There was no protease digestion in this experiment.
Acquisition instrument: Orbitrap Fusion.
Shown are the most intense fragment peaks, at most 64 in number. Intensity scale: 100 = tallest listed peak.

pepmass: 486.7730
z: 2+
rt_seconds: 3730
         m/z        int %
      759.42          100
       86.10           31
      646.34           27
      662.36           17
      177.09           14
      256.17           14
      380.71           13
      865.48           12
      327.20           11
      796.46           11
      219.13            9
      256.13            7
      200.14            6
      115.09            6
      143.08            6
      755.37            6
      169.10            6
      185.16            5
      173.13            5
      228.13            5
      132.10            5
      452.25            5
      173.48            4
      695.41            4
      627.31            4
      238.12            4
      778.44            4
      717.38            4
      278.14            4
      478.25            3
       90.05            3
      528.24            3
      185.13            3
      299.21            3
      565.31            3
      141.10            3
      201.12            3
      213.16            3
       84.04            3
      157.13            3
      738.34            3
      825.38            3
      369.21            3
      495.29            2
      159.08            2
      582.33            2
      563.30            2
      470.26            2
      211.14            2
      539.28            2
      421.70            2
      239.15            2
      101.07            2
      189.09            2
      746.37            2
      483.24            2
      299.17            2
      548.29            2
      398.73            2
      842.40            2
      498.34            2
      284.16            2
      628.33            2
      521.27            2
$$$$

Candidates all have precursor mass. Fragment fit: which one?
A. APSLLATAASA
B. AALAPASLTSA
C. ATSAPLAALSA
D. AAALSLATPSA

The answer is AALAPASLTSA, option B. Matches among the b and y ions: 6 for A, 13 for B, 3 for C and 7 for D.

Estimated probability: 99%
Peak labels: immonium L/I = 86.10; y(7) = 646.34; y(2) = 177.09; b(3) = 256.17; b(10)-18 = 865.48; b(4) = 327.20; b(9) = 796.46; int(PAS) = 256.13; a(2) = 115.09; b(2) = 143.08; b(8) = 695.41; int(PAS-18) = 238.12; b(9)-18 = 778.44; y(8) = 717.38; y(3) = 278.14; y(5) = 478.25; y(1) = 90.05; a(4) = 299.21; int(PASL) = 369.21; b(6) = 495.29; y(2)-18 = 159.08; b(7) = 582.33; int(PASLT) = 470.26; y(7)-18 = 628.33
Apparently also in the isolation window: NLADNVQSI/2 at m/z 487.25, with y(1) = 132.10; y(2) = 219.13; b(2) = 228.13; b(3) = 299.17; b(5) = 528.24; b(6) = 627.31; y(7) = 746.37; b(7) = 755.37; b(8) = 842.40